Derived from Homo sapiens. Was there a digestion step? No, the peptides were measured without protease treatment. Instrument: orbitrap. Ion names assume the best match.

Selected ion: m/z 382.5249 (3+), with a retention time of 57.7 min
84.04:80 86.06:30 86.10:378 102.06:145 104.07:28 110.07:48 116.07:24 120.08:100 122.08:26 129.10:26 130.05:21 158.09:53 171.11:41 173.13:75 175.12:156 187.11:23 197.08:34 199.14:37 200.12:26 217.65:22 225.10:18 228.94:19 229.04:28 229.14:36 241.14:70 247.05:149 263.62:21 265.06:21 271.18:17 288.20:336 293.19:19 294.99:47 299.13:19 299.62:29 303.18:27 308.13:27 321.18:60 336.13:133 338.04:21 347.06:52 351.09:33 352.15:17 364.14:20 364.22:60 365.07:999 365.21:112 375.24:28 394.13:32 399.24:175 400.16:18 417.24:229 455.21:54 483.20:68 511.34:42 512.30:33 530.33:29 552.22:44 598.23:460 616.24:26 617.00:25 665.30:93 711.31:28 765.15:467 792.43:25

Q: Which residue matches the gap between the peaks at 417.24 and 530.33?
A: Gap 113.09: leucine or isoleucine (L/I), residue mass 113.08.

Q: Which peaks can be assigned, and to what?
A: y_1 at 175.12, y_2 at 288.20, y_3 at 417.24, y_4 at 530.33, y_6 at 792.43, b_5 at 616.24, y_1-NH3 at 158.09, y_2-NH3 at 271.18, y_3-H2O at 399.24, y_3-H2O++ at 200.12, b_3-H2O at 336.13, b_4-H2O at 483.20, b_5-H2O at 598.23, b_5-H2O++ at 299.62, b_6-H2O at 711.31, a_1 at 102.06, SH internal at 225.10, HFD internal at 400.16, imm. L/I at 86.10, imm. H at 110.07, imm. F at 120.08

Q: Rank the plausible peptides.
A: {"ESHFDLELR": 0.99}